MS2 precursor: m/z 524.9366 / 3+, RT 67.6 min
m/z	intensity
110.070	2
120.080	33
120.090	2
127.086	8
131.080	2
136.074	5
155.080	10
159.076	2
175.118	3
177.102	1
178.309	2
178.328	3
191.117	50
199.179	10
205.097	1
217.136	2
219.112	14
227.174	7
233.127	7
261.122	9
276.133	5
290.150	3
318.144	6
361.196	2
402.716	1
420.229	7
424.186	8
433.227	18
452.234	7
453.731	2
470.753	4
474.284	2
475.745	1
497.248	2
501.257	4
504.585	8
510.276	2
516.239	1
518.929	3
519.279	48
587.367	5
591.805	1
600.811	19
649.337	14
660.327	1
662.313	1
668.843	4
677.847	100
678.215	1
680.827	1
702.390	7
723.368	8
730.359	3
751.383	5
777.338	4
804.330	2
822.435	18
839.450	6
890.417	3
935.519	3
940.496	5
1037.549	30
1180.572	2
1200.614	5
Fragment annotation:
ion	m/z
y1 +R	175.118
y2 +W	361.196
y3 +L	474.284
y4 +L	587.367
y5 +D	702.390
y6 +H	839.450
y6 2+	420.229
y7 +T	940.496
y7 2+	470.753
y8 +P	1037.549
y8 2+	519.279
y9 +Y	1200.614
y9 2+	600.811
y10 2+ +P	649.337
y10 3+	433.227
y11 2+ +G	677.847
y11 3+	452.234
y12 2+ +F	751.383
y12 3+	501.257
b2 +AF	219.112
b3 +G	276.133
y8-H2O 2+	510.276
y9-H2O 2+	591.805
y11-H2O 2+	668.843
a2	191.117
p-H2O 3+	518.929
int(GP-CO)	127.086
int(GP)	155.080
int(FG-CO)	177.102
int(LL-CO)	199.179
int(FG)	205.097
int(LL)	227.174
int(PY-CO)	233.127
int(PY)	261.122
int(GPY)	318.144
Imm-H	110.070
Imm-F	120.080
Imm-Y	136.074
Best match: AFGPYPTHDLLWR [firm, 99%]
Molecular formula: C76H105N19O18 | Calculated mass: 1571.7885 Da | Intensity explained: 85% | Precursor neutral mass: 1571.788 Da | Peptide ends: one end was not made by the enzyme

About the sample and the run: The study's record names Yarrowia lipolytica and Rhodotorula toruloides. Sample details: strain: IFO0880; material: cells; method: label-free data-dependent acquisition, Orbitrap Fusion Lumos. Protein digestion was performed with trypsin. The peptide ions were fragmented by HCD.